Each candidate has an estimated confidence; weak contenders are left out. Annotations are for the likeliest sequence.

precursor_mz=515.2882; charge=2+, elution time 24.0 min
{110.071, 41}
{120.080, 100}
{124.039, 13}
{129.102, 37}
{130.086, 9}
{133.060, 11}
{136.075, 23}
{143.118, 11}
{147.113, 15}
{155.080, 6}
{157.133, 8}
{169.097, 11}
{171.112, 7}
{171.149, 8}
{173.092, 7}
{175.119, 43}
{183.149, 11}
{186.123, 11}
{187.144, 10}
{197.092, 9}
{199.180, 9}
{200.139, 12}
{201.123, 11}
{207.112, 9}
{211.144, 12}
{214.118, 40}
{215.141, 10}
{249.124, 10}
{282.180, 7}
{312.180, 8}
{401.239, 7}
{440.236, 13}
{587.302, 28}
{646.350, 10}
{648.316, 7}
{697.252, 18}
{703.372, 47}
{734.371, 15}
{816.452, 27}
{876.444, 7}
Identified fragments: 175.119 (y1), 186.123 (a2), 197.092 (b2-NH3), 214.118 (b2), 646.350 (y6), 703.372 (y7), 816.452 (y8)
Candidate sequences: {"VNIGSAEALR": "fairly high, 90%"}
Theoretical neutral mass: 1028.5615 Da
Error: +0.4 ppm
Intensity explained: 26%
Bonds covered: 4 of 9
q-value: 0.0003
Order not fixed by the main ion series: V1-N2, S5-L9
Likely interfering peptide: GSHENGDIFFQHR [z=3] - 312.180 (y2), 440.236 (y3), 587.302 (y4), 697.252 (b7), 734.371 (y5)

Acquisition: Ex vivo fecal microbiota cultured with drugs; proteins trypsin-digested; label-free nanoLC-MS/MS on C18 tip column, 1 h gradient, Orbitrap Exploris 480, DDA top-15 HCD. Digested with trypsin. Tandem mass spectra were obtained on Orbitrap Exploris 480 by means of HCD fragmentation.